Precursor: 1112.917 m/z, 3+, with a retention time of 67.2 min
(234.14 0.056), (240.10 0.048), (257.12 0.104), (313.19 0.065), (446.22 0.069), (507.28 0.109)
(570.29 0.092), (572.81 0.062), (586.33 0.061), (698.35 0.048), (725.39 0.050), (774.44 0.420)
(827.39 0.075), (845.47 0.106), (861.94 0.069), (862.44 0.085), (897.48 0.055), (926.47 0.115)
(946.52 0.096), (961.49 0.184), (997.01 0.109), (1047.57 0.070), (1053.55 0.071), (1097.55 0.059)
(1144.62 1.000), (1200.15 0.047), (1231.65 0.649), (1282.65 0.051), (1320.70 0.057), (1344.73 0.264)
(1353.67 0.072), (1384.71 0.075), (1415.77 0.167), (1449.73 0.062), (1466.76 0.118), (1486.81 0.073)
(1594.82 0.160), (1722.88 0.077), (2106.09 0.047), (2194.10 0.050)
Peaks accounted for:
- 234.14: y2
- 507.28: y5
- 774.44: y8
- 845.47: y9
- 946.52: y10
- 1047.57: y11
- 1144.62: y12
- 572.81: y12(2+)
- 1231.65: y13
- 1344.73: y14
- 1415.77: y15
- 1486.81: y16
- 313.19: b3
- 570.29: b5
- 698.35: b6
- 827.39: b7
- 1353.67: b11
- 1466.76: b12
- 1594.82: b13
- 1722.88: b14
- 861.94: b14(2+)
- 961.49: b16(2+)
- 997.01: b17(2+)
- 2106.09: b18
- 1053.55: b18(2+)
- 1449.73: b12-NH3
- 257.12: int QQ
- 862.44: b14(2+) iso1
Top candidate: ALQQEQEIEQRLQQQAALSPTTAPAVSSVSK [firm]
Mods: none | Bond coverage: 19 of 30 | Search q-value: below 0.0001 | Species: Mus musculus | Neutral mass: 3335.729 Da

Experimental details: Taxon: Mus musculus. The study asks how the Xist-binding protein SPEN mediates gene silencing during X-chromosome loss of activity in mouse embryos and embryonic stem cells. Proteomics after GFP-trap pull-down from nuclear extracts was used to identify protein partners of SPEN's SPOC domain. Sample conditions: material: nuclear extract; extract: GFP-trap immunoprecipitate. Digestion was done with trypsin. Acquisition details: instrument Q Exactive HF-X, fragmentation HCD.